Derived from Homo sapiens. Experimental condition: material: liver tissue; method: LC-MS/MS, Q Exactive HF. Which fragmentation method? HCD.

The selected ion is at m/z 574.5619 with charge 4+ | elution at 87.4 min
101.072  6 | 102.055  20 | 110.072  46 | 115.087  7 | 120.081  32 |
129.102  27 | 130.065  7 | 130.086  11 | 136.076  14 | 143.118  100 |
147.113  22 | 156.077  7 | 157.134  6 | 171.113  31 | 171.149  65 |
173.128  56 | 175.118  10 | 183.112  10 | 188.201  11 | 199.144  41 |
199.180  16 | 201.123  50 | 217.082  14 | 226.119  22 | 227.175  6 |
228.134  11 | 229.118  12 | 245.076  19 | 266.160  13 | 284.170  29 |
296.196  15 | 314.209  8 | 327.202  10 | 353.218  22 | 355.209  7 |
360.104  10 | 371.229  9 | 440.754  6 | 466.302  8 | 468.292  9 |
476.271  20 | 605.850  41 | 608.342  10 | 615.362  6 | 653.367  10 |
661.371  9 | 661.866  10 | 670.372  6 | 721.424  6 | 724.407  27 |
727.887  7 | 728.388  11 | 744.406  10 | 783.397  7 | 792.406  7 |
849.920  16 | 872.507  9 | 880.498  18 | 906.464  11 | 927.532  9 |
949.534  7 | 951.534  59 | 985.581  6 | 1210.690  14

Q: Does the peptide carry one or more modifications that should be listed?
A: No modifications to list.

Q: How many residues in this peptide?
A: The peptide is 20 residues long.

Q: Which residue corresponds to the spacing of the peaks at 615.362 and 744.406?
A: That is a gap of 129.044, so it matches glutamate (E) (residue mass 129.043).

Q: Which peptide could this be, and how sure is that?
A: {"GIISLLDEDEPQLKEFALHK": "99%"}

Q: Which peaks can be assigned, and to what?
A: Imm-Q (101.072); Imm-E (102.055); Imm-H (110.072); Imm-F (120.081); y(1)-H2O (129.102); y(1)-NH3 (130.086); a(2) (143.118); y(1) (147.113); b(2) (171.113); IS-CO internal (173.128); IS-H2O internal (183.112); II-CO internal (199.180); IS internal (201.123); DE-CO internal (217.082); PQ internal (226.119); II internal (227.175); LD internal (229.118); DE internal (245.076); y(2)-H2O (266.160); y(2) (284.170); IIS-H2O internal (296.196); IIS internal (314.209); b(4)-H2O (353.218); DED internal (360.104); b(4) (371.229); b(5)-H2O (466.302); y(4) (468.292); y(10)^2 (605.850); y(5) (615.362); y(11)-H2O^2 (661.371); y(11)^2 (670.372); y(12)^2 (727.887); y(12)^2 13C (728.388); y(6) (744.406); y(13)-H2O^2 (783.397); y(13)^2 (792.406); y(14)^2 (849.920); y(7) (872.507); y(15)^2 (906.464); y(8) (985.581); y(10) (1210.690)

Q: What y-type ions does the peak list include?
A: y1, y2, y4, y5, y6, y7, y8, y10, y11, y12, y13, y14 and y15.